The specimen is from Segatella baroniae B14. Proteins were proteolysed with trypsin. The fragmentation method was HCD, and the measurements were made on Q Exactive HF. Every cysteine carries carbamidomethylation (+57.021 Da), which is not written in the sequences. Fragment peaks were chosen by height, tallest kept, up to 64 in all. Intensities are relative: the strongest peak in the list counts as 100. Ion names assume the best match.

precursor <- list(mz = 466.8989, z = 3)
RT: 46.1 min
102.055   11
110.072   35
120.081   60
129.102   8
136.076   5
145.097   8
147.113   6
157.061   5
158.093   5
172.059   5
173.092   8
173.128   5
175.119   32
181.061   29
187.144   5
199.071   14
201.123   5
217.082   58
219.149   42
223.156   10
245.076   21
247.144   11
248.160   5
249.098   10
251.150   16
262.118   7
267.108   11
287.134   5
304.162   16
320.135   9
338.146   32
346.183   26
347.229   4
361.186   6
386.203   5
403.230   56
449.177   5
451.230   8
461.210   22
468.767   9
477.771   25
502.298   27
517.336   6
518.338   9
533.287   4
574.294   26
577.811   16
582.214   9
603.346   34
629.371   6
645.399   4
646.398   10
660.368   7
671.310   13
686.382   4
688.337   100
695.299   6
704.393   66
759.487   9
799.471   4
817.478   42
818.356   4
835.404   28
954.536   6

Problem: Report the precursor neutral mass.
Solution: Computed: 1397.675 Da. Method: (m/z − 1.00728) × 3.

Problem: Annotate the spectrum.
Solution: 175.119 is y1+; 304.162 is y2+; 403.230 is y3+; 502.298 is y4+; 603.346 is y5+; 704.393 is y6+; 817.478 is y7+; 954.536 is y8+; 477.771 is y8++; 577.811 is y10++; 245.076 is b2+; 582.214 is b5+; 695.299 is b6+; 158.093 is y1-NH3+; 287.134 is y2-NH3+; 386.203 is y3-NH3+; 686.382 is y6-H2O+; 799.471 is y7-H2O+; 468.767 is y8-H2O++; 533.287 is y9-H2O++; 217.082 is a2+; 173.128 is internal-TV-CO; 201.123 is internal-TV; 223.156 is internal-HL-CO; 249.098 is internal-EH-H2O; 251.150 is internal-HL; 267.108 is internal-EH; 320.135 is internal-AEH-H2O; 338.146 is internal-AEH; 451.230 is internal-AEHL; 102.055 is Imm-E; 110.072 is Imm-H

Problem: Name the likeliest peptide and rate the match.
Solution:
- DEAEHLTTVVER (high)

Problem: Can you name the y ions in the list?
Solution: y1, y2, y3, y4, y5, y6, y7, y8 and y10.

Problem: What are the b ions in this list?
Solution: b2, b5 and b6.